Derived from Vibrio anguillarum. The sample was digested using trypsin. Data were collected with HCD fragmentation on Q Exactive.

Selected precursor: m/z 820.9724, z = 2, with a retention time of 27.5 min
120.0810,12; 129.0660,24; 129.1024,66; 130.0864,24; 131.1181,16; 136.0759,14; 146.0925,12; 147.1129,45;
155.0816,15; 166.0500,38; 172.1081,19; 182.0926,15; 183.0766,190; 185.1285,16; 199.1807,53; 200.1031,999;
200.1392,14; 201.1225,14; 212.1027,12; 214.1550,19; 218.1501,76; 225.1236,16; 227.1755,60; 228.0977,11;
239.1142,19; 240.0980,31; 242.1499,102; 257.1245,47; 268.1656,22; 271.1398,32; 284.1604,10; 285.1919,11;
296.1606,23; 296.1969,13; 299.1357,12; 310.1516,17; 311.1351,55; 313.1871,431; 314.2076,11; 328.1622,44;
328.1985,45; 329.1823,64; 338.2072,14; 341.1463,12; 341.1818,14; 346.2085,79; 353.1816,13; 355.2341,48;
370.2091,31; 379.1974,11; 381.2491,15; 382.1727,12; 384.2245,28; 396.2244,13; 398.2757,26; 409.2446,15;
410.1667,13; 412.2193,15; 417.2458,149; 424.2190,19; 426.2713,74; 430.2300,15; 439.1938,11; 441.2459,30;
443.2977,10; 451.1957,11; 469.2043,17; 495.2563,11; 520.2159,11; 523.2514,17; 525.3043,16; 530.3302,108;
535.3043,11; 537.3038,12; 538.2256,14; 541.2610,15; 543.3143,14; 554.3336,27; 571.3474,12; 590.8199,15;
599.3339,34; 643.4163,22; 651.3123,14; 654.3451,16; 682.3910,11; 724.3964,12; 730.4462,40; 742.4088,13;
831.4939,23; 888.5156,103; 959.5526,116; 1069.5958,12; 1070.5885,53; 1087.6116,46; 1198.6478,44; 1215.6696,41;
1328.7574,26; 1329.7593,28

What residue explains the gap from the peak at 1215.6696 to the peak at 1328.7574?
The match is leucine or isoleucine (L/I): gap 113.0878, residue mass 113.0841.

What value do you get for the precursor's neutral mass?
Taking the proton mass 1.00728 off the m/z and then multiplying by 2 gives 1639.930 Da.

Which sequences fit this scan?
* AQILQQAGTSILAQAK	99%

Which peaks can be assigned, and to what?
200.1031 = b2 | 313.1871 = b3 | 183.0766 = b2-NH3 | 417.2458 = y4 | 959.5526 = y10 | 530.3302 = y5 | 888.5156 = y9 | 242.1499 = internal QI | 346.2085 = y3 | 218.1501 = y2 | 426.2713 = b4 | 129.1024 = y1-H2O | 329.1823 = y3-NH3 | 227.1755 = internal IL | 1070.5885 = y11-NH3 | 199.1807 = internal IL-CO | 355.2341 = internal QIL | 257.1245 = internal QQ | 1087.6116 = y11 | 147.1129 = y1 | 328.1985 = y3-H2O | 328.1622 = internal QQA | 1198.6478 = y12-NH3 | 1215.6696 = y12 | 730.4462 = y7 | 599.3339 = y12-H2O(2+) | 271.1398 = internal AQA | 370.2091 = internal LQQ | 441.2459 = internal LQQA | 1329.7593 = y13 iso1 | 384.2245 = internal LAQA | 554.3336 = b5 | 398.2757 = a4 | 1328.7574 = y13 | 129.0660 = internal AG | 130.0864 = y1-NH3 | 296.1606 = b3-NH3 | 831.4939 = y8 | 643.4163 = y6 | 172.1081 = a2 | 214.1550 = internal QI-CO | 185.1285 = internal LA | 409.2446 = b4-NH3 | 182.0926 = b2-H2O | 200.1392 = y2-H2O | 201.1225 = y2-NH3 | 296.1969 = internal SIL-H2O | 1069.5958 = y11-H2O | 537.3038 = b5-NH3 | 535.3043 = y11-H2O(2+) | 285.1919 = a3 | 682.3910 = b6 | 314.2076 = internal SIL

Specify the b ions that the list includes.
b2, b3, b4, b5 and b6.

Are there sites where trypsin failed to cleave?
No missed cleavages.